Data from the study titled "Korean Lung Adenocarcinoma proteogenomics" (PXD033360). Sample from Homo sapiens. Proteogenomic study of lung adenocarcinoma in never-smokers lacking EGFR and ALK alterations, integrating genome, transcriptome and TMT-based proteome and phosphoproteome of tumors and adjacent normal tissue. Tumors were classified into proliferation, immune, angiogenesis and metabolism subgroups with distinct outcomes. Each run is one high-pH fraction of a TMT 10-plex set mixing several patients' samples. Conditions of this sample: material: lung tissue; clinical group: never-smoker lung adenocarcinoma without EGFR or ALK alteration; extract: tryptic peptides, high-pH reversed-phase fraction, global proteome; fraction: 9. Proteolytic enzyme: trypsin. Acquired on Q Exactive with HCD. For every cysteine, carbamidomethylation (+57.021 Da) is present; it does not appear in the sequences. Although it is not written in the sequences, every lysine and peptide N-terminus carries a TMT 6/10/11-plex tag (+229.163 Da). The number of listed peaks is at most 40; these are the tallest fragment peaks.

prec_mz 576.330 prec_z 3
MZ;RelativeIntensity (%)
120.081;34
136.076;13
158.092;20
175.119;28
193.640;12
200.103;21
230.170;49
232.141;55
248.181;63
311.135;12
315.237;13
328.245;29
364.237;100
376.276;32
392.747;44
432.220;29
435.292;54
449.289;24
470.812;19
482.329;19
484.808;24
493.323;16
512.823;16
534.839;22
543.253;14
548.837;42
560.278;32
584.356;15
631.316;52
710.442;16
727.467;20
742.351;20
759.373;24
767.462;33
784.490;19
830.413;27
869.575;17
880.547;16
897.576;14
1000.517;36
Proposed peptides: {"RLLDGLAQAQAEGR": "almost certain"}
Modified residues: only the fixed ones
Calculated monoisotopic mass: 1725.9689 Da
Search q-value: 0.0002
From protein: 1-phosphatidylinositol 4,5-bisphosphate phosphodiesterase beta-3 (PLCB3, Q01970)
Location: 991-1004
Precursor neutral mass: 1725.968 Da
Stretches of unproven order: L2-D4, A11-E12
Labelled peaks:
- 175.12: y1
- 232.14: y2
- 432.22: y4
- 560.28: y5
- 631.32: y6
- 759.37: y7
- 830.41: y8
- 1000.52: y10
- 193.64: b1++
- 727.47: b4
- 364.24: b4++
- 784.49: b5
- 392.75: b5++
- 897.58: b6
- 449.29: b6++
- 484.81: b7++
- 548.84: b8++
- 584.36: b9++
- 158.09: y1-NH3
- 543.25: y5-NH3
- 742.35: y7-NH3
- 482.33: b2-NH3
- 710.44: b4-NH3
- 767.46: b5-NH3
- 880.55: b6-NH3
- 869.58: a6
- 200.10: int(AQ)
- 230.17: cleaved tag